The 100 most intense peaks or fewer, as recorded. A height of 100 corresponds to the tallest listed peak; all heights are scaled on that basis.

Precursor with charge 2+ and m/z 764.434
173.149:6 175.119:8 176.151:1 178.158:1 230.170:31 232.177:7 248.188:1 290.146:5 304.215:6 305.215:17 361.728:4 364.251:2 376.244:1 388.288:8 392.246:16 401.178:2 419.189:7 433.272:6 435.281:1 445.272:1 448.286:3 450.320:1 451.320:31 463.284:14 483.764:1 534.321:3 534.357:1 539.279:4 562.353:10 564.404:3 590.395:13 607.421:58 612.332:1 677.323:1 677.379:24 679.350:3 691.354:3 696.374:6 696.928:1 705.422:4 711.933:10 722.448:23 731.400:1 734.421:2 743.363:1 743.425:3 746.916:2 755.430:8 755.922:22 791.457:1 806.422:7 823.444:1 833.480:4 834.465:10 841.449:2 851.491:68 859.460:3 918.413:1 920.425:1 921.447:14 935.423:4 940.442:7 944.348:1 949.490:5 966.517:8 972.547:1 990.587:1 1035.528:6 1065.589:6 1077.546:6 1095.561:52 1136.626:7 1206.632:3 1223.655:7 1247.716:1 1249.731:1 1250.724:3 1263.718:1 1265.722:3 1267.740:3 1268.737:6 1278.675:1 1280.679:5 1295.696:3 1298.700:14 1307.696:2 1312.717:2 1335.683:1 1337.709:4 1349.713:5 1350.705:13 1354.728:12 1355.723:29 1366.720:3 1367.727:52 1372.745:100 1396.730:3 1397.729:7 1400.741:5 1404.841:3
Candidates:
1. [TMTpro]-SAVDEDRK[TMTpro] [very high]
Molecular formula: C52[13C]14H112N14[15N]4O22; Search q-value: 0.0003; Taxon: Homo sapiens; Precursor neutral mass: 1526.853 Da; Residues whose order the peaks leave open: none
Marked peaks:
451.320: y1
607.421: y2
722.448: y3
851.491: y4
966.517: y5
483.764: y5++
1065.589: y6
1136.626: y7
392.246: b1
463.284: b2
562.353: b3
677.379: b4
806.422: b5
921.447: b6
1077.546: b7
539.279: b7++
590.395: y2-NH3
705.422: y3-NH3
833.480: y4-H2O
834.465: y4-NH3
949.490: y5-NH3
445.272: b2-H2O
364.251: a1
534.357: a3
755.430: precursor-H2O++
755.922: precursor-NH3++
401.178: internal EDR
305.215: intact tag

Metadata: The sample is from Homo sapiens. Recorded for this sample: strain: HepaRG. The peptides come from proteins digested with trypsin.